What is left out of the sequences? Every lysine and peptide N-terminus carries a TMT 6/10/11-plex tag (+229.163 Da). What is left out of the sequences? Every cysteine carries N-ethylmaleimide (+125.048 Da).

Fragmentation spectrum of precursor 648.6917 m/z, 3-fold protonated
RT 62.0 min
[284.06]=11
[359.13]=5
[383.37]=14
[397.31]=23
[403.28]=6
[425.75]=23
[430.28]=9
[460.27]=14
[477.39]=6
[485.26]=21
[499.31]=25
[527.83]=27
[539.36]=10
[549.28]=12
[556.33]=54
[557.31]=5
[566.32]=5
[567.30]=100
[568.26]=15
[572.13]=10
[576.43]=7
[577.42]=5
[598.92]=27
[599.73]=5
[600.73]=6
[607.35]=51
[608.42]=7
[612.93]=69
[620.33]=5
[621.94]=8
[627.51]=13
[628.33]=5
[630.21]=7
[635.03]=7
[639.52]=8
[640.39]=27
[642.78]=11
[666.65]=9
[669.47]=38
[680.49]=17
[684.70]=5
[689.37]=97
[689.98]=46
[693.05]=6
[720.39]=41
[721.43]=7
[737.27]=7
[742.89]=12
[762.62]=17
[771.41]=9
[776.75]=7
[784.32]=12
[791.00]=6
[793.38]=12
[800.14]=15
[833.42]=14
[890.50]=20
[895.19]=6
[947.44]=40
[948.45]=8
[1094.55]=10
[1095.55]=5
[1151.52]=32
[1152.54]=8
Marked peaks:
359.13 y3
460.27 y4
607.35 y5
720.39 y6
833.42 y7
890.50 y8
947.44 y9
1094.55 y10
1151.52 y11
576.43 y11^2+
689.37 y13^2+
430.28 b2
567.30 b3
284.06 b3^2+
397.31 b5^2+
425.75 b6^2+
499.31 b7^2+
527.83 b8^2+
556.33 b9^2+
612.93 b10^2+
669.47 b11^2+
742.89 b12^2+
680.49 y13-18^2+
549.28 b3-18
539.36 a3
793.38 b5 or b13^2+
642.78 p-18^3+
568.26 b3 iso1
608.42 y5 iso1
721.43 y6 iso1
948.45 y9 iso1
1095.55 y10 iso1
1152.54 y11 iso1
Rank 1: LSHPEGFGGLIFTSPR, confident, 99%
Protein: Uroporphyrinogen-III synthase (Uros, P51163)
Protein positions: 50-65
Observed mass: 1943.053 Da

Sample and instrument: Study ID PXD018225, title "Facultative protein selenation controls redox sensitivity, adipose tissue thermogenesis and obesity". Species sampled: Mus musculus. Protein cleavage by trypsin. Precursors were fragmented using CID; instrument: LTQ Orbitrap Velos. Expect fragment mass errors of up to 0.5 m/z.